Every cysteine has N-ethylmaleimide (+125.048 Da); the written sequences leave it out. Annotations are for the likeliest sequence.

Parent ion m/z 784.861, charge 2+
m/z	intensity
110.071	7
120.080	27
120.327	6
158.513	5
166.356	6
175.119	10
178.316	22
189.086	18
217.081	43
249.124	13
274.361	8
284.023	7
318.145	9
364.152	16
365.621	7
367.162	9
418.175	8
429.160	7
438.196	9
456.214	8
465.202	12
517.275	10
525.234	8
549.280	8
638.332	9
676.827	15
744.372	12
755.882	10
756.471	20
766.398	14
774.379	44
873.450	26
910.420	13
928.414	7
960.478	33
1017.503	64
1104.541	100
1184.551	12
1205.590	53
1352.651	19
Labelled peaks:
* 175.119 = y1 +R
* 517.275 = y4 +DLN
* 774.379 = y6 +EQ
* 873.450 = y7 +V
* 960.478 = y8 +S
* 1017.503 = y9 +G
* 1104.541 = y10 +S
* 1205.590 = y11 +T
* 1352.651 = y12 +F
* 676.827 = y12(2+)
* 217.081 = b2 +SE
* 364.152 = b3 +F
* 465.202 = b4 +T
* 189.086 = a2
* 249.124 = int(FT)
* 120.080 = imm. F
Interpretation: SEFTSGSVEQDLNR
Est. probability: 0.99
Chemical formula: C64H101N19O27
Intensity explained: 69%
Cleavages seen: 9 of 13
Neutral mass: 1567.707 Da

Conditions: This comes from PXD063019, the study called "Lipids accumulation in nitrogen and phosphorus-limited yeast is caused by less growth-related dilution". Organisms in this study: Yarrowia lipolytica and Rhodotorula toruloides. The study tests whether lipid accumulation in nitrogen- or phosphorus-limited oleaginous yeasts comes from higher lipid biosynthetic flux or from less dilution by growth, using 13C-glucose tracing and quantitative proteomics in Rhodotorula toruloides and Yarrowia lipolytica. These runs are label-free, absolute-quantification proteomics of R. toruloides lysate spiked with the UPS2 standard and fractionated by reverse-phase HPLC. The enzyme used for digestion was trypsin. Fragmentation was carried out by HCD.